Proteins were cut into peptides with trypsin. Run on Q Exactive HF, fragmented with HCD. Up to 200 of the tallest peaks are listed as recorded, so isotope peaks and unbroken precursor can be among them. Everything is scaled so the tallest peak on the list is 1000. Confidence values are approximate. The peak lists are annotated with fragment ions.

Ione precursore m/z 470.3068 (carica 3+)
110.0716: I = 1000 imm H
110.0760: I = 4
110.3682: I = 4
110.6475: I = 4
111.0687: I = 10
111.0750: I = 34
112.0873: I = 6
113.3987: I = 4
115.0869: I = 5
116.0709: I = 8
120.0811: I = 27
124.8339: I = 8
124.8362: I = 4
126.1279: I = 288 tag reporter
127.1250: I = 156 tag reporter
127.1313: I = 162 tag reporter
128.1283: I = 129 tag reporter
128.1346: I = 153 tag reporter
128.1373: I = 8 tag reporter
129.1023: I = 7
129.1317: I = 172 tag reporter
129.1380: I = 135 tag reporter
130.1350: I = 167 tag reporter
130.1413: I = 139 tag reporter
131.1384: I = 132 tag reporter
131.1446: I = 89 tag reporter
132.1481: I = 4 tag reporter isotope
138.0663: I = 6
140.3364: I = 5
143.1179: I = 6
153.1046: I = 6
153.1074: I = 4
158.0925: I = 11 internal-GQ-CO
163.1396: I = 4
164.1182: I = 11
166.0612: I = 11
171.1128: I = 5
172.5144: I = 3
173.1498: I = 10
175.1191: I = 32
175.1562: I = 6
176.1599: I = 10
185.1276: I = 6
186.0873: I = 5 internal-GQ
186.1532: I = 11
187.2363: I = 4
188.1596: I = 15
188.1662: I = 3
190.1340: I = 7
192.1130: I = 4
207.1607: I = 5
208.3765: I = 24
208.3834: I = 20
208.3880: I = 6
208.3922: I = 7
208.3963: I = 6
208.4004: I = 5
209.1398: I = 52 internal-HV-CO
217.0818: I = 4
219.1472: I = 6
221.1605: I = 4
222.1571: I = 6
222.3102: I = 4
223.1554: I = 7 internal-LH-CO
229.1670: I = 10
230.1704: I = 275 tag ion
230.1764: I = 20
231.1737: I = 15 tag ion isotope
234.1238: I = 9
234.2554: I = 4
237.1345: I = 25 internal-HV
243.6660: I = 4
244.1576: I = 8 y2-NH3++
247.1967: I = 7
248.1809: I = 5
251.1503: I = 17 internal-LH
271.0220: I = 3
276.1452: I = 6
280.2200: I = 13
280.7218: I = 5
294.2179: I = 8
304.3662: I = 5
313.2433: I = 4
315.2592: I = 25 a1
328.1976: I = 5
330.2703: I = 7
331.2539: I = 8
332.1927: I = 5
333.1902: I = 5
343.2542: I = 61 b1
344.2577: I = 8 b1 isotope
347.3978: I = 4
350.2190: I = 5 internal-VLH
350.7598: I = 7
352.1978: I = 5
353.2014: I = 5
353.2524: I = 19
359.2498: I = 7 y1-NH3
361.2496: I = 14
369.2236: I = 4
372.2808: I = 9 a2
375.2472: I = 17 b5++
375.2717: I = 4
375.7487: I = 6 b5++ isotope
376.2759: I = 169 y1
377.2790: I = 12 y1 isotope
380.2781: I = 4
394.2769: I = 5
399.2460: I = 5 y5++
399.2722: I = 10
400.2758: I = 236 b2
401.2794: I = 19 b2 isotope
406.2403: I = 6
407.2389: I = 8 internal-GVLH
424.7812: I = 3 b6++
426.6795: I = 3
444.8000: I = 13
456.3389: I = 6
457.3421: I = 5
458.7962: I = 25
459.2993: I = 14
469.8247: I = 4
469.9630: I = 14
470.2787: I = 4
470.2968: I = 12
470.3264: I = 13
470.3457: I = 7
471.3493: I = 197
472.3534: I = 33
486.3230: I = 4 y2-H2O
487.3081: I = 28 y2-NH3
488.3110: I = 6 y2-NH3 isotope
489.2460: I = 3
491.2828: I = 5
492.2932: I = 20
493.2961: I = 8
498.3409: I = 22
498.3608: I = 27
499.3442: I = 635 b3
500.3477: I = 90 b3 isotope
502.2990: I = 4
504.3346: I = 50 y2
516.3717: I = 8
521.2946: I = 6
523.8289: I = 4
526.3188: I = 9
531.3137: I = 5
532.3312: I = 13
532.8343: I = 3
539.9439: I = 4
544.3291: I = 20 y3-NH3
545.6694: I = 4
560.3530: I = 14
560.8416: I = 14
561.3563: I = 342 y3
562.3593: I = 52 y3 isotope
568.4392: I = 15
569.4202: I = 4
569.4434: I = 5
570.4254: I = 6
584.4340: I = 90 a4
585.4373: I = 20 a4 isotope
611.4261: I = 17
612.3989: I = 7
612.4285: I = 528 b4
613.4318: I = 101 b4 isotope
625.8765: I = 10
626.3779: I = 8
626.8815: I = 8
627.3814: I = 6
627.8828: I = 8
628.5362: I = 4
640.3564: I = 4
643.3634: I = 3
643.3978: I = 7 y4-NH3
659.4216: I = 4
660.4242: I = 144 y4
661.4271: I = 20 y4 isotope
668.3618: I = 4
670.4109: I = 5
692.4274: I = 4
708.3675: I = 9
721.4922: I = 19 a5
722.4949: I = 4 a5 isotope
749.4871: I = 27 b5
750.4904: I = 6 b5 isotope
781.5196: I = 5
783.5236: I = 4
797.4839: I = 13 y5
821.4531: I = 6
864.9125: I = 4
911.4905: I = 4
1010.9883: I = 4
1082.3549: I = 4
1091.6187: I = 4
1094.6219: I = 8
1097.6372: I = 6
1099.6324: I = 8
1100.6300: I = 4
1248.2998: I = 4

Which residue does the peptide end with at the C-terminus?
Lysine, i.e. K.

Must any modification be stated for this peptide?
Yes, as follows: a TMT 6/10/11-plex tag on the N-terminus and a TMT 6/10/11-plex tag on K9.

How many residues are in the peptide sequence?
The peptide is 9 residues long.

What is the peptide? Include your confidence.
(+229.16)-LGVLHVGQK(+229.16) (99%)

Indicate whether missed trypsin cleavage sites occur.
No missed cleavages.

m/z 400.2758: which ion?
m/z 400.2758 is labelled b2, which refers to the first 2 residues (LG), charge 1+.

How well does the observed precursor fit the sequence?
A theoretical m/z of 470.3062 puts the error at +1.3 ppm.